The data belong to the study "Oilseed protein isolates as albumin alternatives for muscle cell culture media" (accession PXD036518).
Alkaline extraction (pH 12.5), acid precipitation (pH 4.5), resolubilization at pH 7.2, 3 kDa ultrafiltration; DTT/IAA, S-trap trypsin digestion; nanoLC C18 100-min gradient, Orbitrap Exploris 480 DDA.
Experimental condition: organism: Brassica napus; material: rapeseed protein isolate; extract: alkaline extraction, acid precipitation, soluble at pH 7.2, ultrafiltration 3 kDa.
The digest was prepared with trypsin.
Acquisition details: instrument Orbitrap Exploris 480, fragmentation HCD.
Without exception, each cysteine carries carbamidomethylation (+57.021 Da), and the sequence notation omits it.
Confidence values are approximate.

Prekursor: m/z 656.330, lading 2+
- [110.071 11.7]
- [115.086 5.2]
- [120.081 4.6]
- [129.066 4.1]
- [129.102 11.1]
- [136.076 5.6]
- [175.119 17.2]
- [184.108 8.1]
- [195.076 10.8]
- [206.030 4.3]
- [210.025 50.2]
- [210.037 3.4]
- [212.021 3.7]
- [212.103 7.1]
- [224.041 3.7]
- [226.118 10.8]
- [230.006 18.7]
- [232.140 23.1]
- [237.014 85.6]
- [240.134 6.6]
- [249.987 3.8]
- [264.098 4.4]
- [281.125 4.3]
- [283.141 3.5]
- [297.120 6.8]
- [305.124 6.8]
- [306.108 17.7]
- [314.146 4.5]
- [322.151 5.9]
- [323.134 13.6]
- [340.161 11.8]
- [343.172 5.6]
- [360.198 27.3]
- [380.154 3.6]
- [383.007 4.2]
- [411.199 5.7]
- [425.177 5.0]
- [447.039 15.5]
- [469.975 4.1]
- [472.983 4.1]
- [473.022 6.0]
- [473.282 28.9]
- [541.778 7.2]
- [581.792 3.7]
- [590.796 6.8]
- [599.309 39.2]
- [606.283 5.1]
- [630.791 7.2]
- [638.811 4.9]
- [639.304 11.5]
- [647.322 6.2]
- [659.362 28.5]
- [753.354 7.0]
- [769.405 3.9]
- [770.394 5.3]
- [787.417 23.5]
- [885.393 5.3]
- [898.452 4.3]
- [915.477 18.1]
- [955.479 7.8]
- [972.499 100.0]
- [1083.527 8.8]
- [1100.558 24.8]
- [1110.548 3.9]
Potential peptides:
1) NPQGQQWLQGR (near certain, 99%)
Formula: C56H86N20O17
Theoretical neutral mass: 1310.6480 Da
Intensity explained: 56%
Cleavages seen: 10 of 10
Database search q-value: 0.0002
Measured neutral mass: 1310.645 Da
Cleavage: one end was not made by the enzyme
Marked peaks: 972.499 -> y8, 599.309 -> y10^2+, 473.282 -> y4, 659.362 -> y5, 360.198 -> y3, 1100.558 -> y9, 787.417 -> y6, 232.140 -> y2, 915.477 -> y7, 175.119 -> y1, 323.134 -> b3-NH3, 340.161 -> b3, 226.118 -> int(PQ), 195.076 -> b2-NH3, 1083.527 -> y9-NH3, 184.108 -> a2, 955.479 -> y8-NH3, 212.103 -> b2, 590.796 -> y10-NH3^2+, 647.322 -> parent-H2O^2+, 322.151 -> b3-H2O, 411.199 -> int(PQGQ), 343.172 -> y3-NH3, 770.394 -> y6-NH3, 314.146 -> int(QGQ), 898.452 -> y7-NH3, 380.154 -> b4-NH3, 283.141 -> int(PQG)